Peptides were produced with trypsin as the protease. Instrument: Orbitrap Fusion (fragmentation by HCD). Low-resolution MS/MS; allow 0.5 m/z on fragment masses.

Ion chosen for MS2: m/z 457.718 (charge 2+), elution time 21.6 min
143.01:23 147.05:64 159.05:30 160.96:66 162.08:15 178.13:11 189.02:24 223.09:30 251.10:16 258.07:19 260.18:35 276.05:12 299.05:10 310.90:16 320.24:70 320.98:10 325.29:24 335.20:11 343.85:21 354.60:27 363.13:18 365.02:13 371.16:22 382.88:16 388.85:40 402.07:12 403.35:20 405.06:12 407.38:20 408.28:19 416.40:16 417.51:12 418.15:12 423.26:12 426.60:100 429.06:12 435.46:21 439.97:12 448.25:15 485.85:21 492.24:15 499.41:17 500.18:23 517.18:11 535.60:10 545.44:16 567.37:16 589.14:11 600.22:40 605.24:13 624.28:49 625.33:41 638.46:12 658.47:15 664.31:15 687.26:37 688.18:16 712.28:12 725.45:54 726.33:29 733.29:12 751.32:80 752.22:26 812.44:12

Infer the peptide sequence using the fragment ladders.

The 2+ precursor ion, m/z 457.718, has neutral mass 913.421 Da.

With water plus a proton (19.018) as the starting point, the y ladder from the C-terminus reads:
y1 147.05: +128.03 = K/Q
y2 260.18: +113.13 = L/I
y4 517.18: +257.00 = a gap, perhaps A + W, or C(+57.02) + P, or E + K/Q, or R + T
y5 664.31: +147.13 = a gap consistent with F, or M(+15.99)
y6 751.32: +87.01 = S
Going from the last y ion to the whole peptide (MH+): 163.11 = Y

Result: YS[147.13][257.00]L(K/Q), incomplete where a mass is shown. Each L may be isoleucine.

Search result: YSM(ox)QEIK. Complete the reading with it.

147.13 = M(ox) (calculated 147.035)
257.00 = QE (calculated 257.101)
Its calculated mass is 913.422 Da, and the precursor gives 913.421.

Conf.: firm, 99%
Identified fragments:
| m/z | ion |
|---|---|
| 147.05 | y1 |
| 223.09 | a2 |
| 251.10 | b2 |
| 260.18 | y2 |
| 371.16 | y3-H2O |
| 517.18 | y4 |
| 664.31 | y5 |
| 751.32 | y6 |
| 752.22 | y6 M+1 |